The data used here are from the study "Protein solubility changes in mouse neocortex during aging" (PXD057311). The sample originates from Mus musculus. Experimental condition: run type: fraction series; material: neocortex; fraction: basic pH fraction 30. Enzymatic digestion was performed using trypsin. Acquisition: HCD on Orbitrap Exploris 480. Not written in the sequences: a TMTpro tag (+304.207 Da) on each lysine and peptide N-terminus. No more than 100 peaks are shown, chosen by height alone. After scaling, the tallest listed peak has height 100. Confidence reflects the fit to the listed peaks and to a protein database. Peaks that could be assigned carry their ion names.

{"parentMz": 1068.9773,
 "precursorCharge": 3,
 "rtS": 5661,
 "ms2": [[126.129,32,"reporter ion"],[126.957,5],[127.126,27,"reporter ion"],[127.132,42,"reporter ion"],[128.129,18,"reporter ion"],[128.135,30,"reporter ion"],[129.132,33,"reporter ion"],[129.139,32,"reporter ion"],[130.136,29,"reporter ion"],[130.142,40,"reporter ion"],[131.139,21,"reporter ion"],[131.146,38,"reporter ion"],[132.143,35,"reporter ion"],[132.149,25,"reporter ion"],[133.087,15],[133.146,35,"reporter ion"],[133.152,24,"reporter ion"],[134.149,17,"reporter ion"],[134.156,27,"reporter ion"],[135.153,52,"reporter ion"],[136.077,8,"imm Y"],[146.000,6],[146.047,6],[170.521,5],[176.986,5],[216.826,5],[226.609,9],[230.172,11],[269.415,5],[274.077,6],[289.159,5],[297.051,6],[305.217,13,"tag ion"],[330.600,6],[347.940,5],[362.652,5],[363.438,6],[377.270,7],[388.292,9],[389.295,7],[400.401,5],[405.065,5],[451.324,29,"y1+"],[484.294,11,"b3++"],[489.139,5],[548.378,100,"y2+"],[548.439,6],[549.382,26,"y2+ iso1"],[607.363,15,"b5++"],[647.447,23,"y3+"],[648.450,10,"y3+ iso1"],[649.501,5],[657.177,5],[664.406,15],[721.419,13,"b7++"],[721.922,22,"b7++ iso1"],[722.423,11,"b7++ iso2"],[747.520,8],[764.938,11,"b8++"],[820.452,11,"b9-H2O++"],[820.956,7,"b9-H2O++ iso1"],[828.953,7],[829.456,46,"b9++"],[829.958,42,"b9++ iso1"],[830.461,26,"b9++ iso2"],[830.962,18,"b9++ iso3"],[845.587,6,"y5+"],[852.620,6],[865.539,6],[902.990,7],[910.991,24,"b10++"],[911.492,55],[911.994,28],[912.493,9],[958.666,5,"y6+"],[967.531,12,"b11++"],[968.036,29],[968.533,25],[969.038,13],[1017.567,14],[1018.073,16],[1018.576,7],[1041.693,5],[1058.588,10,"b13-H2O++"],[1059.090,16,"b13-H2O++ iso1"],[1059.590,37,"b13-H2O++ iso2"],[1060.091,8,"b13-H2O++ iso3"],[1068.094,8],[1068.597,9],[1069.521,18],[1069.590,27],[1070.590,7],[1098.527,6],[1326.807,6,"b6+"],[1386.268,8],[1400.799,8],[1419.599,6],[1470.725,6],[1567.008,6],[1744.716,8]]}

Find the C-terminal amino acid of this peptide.
That is lysine (K).

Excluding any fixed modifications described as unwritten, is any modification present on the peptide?
No.

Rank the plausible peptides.
1. KDDFVLDSEYLVTLLVVVPK: 99%

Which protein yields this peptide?
V-type proton ATPase subunit C 1 (Atp6v1c1, Q9Z1G3), residues 172 to 191.